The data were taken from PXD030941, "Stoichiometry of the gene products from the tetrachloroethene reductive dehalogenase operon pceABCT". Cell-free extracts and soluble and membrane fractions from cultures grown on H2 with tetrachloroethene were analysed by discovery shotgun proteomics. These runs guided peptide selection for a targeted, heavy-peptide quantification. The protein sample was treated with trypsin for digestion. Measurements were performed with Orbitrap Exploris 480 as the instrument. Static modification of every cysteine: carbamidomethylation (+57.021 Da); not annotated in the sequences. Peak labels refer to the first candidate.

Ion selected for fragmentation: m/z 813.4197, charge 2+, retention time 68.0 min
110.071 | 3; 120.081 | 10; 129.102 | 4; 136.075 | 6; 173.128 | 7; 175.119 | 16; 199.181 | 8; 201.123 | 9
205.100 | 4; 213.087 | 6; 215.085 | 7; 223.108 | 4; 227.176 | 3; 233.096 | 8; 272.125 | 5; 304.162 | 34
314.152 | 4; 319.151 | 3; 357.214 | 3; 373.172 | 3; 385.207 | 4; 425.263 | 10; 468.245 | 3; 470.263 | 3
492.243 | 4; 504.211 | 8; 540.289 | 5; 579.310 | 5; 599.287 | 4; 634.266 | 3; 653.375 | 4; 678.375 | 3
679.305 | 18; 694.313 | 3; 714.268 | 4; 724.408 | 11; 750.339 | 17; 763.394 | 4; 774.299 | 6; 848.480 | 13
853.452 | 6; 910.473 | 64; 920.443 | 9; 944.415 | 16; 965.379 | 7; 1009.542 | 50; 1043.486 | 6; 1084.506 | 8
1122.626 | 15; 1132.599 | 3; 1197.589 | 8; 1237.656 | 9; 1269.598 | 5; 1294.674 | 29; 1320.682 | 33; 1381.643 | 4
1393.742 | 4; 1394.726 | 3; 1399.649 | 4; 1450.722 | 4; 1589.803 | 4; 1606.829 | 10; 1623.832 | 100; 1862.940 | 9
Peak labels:
y1 +R	175.119
y3 +IH	425.263
y4 +D	540.289
y5 +I	653.375
y6 +A	724.408
y7 +E	853.452
y8 +G	910.473
y9 +V	1009.542
y10 +I	1122.626
y11 +D	1237.656
y12 +G	1294.674
y13 +V	1393.742
b2 +MT	233.096
b5 +VGD	504.211
b2-18	215.085
b3-18	314.152
b6-18	599.287
a2	205.100
int. VGD	272.125
int. TVGD	373.172
int. VGDI	385.207
H immonium	110.071
Candidates: {"MTVGDIVGEAIDIHR": "99%"}
Chemical formula: C69H116N20O23S
Monoisotopic mass: 1624.8243 Da
Intensity explained: 40%
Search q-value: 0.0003
Measured neutral mass: 1624.825 Da
Order taken from the database: M1-T2, I13-H14